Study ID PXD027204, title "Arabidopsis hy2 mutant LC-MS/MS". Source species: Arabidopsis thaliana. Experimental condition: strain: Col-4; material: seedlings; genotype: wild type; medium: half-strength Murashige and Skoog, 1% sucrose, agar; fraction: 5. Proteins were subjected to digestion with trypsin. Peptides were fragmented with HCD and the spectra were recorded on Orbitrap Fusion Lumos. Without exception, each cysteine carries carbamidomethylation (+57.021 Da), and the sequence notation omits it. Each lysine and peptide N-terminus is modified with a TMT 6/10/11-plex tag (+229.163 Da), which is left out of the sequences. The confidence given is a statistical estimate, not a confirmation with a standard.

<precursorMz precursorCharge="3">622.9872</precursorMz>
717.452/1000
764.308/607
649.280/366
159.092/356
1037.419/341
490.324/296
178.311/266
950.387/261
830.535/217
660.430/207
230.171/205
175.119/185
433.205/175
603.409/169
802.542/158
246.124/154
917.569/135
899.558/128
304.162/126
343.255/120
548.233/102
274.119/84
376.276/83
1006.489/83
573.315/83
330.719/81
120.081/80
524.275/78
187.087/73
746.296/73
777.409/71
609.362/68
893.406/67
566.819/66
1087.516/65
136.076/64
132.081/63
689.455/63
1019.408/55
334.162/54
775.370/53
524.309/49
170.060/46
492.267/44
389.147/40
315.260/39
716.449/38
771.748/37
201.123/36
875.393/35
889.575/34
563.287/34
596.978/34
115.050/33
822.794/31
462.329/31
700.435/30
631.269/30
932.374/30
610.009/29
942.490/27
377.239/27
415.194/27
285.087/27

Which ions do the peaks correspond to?
175.119 y(1) | 304.162 y(2) | 433.205 y(3) | 548.233 y(4) | 649.280 y(5) | 764.308 y(6) | 950.387 y(7) | 1037.419 y(8) | 343.255 b(1) | 490.324 b(2) | 603.409 b(3) | 660.430 b(4) | 717.452 b(5) | 830.535 b(6) | 917.569 b(7) | 415.194 y(3)-H2O | 631.269 y(5)-H2O | 746.296 y(6)-H2O | 932.374 y(7)-H2O | 1019.408 y(8)-H2O | 899.558 b(7)-H2O | 315.260 a(1) | 462.329 a(2) | 689.455 a(5) | 802.542 a(6) | 889.575 a(7) | 115.050 internal-GG | 201.123 internal-IS | 246.124 internal-SW-CO | 274.119 internal-SW | 389.147 internal-SWD | 120.081 imm F | 159.092 imm W | 230.171 cleaved tag

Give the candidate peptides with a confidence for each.
- LFIGGISWDTDEER (0.99)

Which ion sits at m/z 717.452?
What appears at m/z 717.452 is b(5), namely the first 5 residues (LFIGG), charge 1+.